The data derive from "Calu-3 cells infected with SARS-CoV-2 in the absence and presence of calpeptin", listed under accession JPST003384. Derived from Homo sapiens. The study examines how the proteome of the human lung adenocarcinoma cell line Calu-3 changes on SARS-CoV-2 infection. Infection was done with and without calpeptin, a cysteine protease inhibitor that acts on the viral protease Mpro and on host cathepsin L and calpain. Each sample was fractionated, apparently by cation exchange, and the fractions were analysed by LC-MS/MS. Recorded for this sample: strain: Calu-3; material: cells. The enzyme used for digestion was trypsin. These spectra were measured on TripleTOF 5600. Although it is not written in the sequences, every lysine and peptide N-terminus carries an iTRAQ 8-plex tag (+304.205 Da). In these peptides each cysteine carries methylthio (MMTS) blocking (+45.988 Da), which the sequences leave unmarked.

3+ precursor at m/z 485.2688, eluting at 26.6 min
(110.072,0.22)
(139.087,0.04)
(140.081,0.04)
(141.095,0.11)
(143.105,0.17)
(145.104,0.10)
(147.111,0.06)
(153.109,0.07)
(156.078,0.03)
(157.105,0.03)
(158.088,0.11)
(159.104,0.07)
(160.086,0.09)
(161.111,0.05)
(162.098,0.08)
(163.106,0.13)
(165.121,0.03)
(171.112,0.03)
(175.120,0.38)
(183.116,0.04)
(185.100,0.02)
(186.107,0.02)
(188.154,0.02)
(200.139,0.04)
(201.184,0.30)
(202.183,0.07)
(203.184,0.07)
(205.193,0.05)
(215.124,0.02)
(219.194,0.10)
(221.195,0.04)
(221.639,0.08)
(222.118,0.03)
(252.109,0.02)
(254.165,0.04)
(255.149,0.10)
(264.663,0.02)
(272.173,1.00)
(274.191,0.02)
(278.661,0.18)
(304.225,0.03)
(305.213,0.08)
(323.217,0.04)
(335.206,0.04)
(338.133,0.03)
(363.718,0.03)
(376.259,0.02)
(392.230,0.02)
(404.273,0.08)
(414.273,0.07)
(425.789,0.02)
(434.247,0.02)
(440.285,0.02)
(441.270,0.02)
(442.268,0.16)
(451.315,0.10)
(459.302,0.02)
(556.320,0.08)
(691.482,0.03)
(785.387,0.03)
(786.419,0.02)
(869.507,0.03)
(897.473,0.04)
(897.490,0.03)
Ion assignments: y1 +R (175.120), y2 +P (272.173), y8 (785.387), b1 +H (442.268), b1^2 (221.639), b2 +N (556.320), b2^2 (278.661), b3^2 +L (335.206), b4^2 +G (363.718), b5^2 +G (392.230), b6 +N (897.490), y2-NH3 (255.149), y3-H2O^2 (185.100), a1 (414.273), int(LG) (171.112), H immonium (110.072), intact tag (305.213)
Shortlist: {"HNLGGNLGDPR": "90%"}
Modified residues: only the fixed ones
Formula: C54[13C]7H100N21[15N]O19
Mass error: +7.2 ppm
Cleavages seen: 8 of 10
From protein: Epithelial discoidin domain-containing receptor 1 (DDR1, Q08345)
Residues: 320-330
Organism: Homo sapiens
Measured neutral mass: 1452.785 Da
Order not shown by the fragments: L7-D9